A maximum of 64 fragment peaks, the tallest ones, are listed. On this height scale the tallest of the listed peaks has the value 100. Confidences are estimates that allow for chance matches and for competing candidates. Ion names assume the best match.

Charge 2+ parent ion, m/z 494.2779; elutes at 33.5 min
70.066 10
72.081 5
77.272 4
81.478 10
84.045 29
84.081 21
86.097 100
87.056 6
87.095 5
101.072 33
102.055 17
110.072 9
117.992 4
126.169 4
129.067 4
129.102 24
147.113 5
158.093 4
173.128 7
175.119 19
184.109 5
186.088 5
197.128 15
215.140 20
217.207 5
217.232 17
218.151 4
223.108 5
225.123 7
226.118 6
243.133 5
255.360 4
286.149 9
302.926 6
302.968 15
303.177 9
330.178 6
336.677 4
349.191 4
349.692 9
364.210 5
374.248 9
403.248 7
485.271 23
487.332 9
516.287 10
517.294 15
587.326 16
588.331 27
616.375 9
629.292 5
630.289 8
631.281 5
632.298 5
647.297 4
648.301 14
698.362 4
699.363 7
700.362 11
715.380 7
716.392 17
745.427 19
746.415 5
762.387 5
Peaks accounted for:
147.11	y1 +K
218.15	y2 +A
374.25	y3 +R
487.33	y4 +I
616.38	y5 +E
745.43	y6 +E
243.13	b2 +EL
129.10	y1-H2O
364.21	y6-H2O 2+
225.12	b2-H2O
102.06	a1
215.14	a2
485.27	precursor-H2O 2+
84.05	Imm-E-H2O
84.08	Imm-K-NH3
86.10	Imm-L/I
Proposed sequence: ELEEIRAK [90%] or ELEELKAR [5%]
Another sequence also explains some of the peaks.
Chemical formula: C42H74N12O15; Calculated mass: 986.5397 Da; Share of listed intensity explained: 42%; Bond coverage: 6 of 7; From protein: U4/U6.U5 tri-snRNP-associated protein 1 (SART1, O43290); Precursor neutral mass: 986.541 Da; Residues whose order the peaks leave open: E1-L2

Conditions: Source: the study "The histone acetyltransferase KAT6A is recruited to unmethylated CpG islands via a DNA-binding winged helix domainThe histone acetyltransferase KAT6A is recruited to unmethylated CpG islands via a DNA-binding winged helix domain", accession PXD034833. Sampled organism(s): Homo sapiens. The sample: strain: HEK293; material: cells; extract: FLAG immunoprecipitation. Digest: trypsin. The peptide ions were fragmented by HCD; the mass spectrometer was Q Exactive HF.